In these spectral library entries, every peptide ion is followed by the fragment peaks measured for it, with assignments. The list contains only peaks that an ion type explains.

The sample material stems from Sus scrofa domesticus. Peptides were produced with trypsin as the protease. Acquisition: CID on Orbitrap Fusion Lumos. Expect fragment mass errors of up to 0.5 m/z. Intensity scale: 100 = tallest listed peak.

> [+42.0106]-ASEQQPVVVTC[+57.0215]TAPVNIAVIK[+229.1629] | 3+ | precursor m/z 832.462
376.2 69 y1
489.3 72 y2
586.2 44 b5
588.4 36 y3
659.4 61 y4
758.5 51 y12^2
772.4 21 y5
782.5 24 b7
808.3 88 y13^2
881.4 47 b8
882.4 31 b8+i
886.4 22 y6
954.5 38 b18^2
955.4 60 y16^2
980.5 44 b9
981.4 23 b9+i
1004.0 31 b19^2
1020.0 100 y17^2
1060.7 53 b20^2
1082.7 51 y8
1083.8 57 y18^2
Estimated confidence: 99%

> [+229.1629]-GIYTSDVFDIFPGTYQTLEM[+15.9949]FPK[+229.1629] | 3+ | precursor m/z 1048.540
473.3 46 y2
474.1 11 y2+i
620.3 27 y3
621.2 13 y3+i
744.3 10 b11^2
767.4 23 y4
768.4 15 y4+i
828.8 42 y12^2
896.3 25 y5
897.4 13 y5+i
902.7 51 y13^2
944.6 13 b15-18^2
1009.3 14 y6
1010.3 10 y6+i
1016.5 19 y15^2
1068.2 10 b17^2
1110.6 10 y7
1112.6 11 b8
1189.2 12 b19^2
1227.5 18 b9
1228.5 13 b9+i
1336.1 10 b21^2
1340.6 76 b10
1341.6 49 b10+i
1487.6 100 b11
1488.7 80 b11+i
1656.6 17 y12
1657.7 16 y12+i
Estimated confidence: 99%

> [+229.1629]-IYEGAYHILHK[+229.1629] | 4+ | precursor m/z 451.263
343.2 21 b1
376.2 82 y1
377.3 26 y1+i
390.0 100 y8^3
438.9 79 y5^2
506.5 70 b2
520.4 89 y6^2
532.2 54 b7^2
555.9 27 y7^2
584.4 95 y8^2
635.3 28 b3
692.3 28 b4
763.3 15 b5
Estimated confidence: 99%